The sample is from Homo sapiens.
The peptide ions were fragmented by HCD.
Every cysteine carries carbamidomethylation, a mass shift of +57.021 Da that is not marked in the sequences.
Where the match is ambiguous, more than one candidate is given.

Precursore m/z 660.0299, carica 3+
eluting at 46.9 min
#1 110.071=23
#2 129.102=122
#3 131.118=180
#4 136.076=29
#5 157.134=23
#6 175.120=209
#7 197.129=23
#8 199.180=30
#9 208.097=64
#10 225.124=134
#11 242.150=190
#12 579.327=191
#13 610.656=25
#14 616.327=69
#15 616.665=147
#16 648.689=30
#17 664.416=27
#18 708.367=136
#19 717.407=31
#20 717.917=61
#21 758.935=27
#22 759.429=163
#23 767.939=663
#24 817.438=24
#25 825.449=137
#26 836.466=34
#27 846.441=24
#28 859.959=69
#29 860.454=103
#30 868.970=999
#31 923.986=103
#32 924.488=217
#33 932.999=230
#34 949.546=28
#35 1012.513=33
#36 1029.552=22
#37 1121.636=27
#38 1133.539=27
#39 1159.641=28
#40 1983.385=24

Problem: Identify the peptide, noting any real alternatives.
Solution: IQSDTGVRATLKEFKER
Match probability: 99%
Also possible: none

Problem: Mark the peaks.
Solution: y1 (175.120), y4 (579.327), y5 (708.367), y6 (836.466), y7 (949.546), y9 (1121.636), y12^2 (717.407), y13^2 (767.939), y14^2 (825.449), y15^2 (868.970), y16^2 (932.999), b2 (242.150), y13-H2O^2 (758.935), y13-NH3^2 (759.429), y15-H2O^2 (859.959), y15-NH3^2 (860.454), y16-H2O^2 (923.986), y16-NH3^2 (924.488), b2-NH3 (225.124), b10-NH3 (1012.513)

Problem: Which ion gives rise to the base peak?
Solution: You are looking at y15^2 at m/z 868.970, which corresponds to the last 15 residues (SDTGVRATLKEFKER), charge 2+.

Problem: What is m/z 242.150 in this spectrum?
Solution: That's b2 at m/z 242.150, in other words the first 2 residues (IQ), charge 1+.

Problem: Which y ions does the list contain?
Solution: y1, y4, y5, y6, y7, y9, y12, y13, y14, y15 and y16.